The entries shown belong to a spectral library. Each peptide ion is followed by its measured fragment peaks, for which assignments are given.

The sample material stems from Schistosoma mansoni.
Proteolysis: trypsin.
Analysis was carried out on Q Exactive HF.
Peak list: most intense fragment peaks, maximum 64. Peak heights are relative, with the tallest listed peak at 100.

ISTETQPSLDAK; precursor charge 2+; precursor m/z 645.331
	'99.738': 2
	'101.071': 3 [Q immonium]
	'105.197': 2
	'111.150': 2
	'112.592': 2
	'114.174': 2
	'120.081': 17
	'128.108': 3
	'130.086': 3 [y1-NH3]
	'147.112': 7 [y1]
	'147.304': 1
	'155.117': 2
	'171.076': 3 [internal-ST-H2O]
	'173.128': 10 [a2]
	'175.118': 5
	'183.112': 6 [b2-H2O]
	'189.087': 2 [internal-ST]
	'196.674': 2
	'198.083': 15
	'200.139': 2 [y2-H2O]
	'201.086': 2
	'201.123': 5 [b2]
	'203.102': 3 [internal-TE-CO]
	'213.087': 2 [internal-TE-H2O]
	'218.149': 14 [y2]
	'230.113': 10 [internal-TQ]
	'231.098': 6 [internal-TE]
	'249.123': 5
	'257.196': 13
	'261.636': 2
	'280.165': 3
	'282.109': 2
	'284.160': 6 [b3-H2O]
	'291.795': 2
	'300.120': 2
	'303.367': 3
	'333.175': 3 [y3]
	'403.394': 3
	'403.424': 4
	'413.203': 20 [b4-H2O]
	'419.174': 4 [internal-STET]
	'446.260': 3 [y4]
	'456.245': 2
	'466.232': 3
	'484.240': 3 [internal-PSLDA]
	'533.291': 3 [y5]
	'630.344': 100 [y6]
	'630.401': 2
	'741.377': 18 [y7-NH3]
	'792.539': 3
	'859.452': 18 [y8]
	'860.430': 10
	'948.445': 4
	'988.493': 6 [y9]
	'1012.442': 5
	'1089.544': 16 [y10]
	'1176.570': 6 [y11]
Estimated confidence: almost certain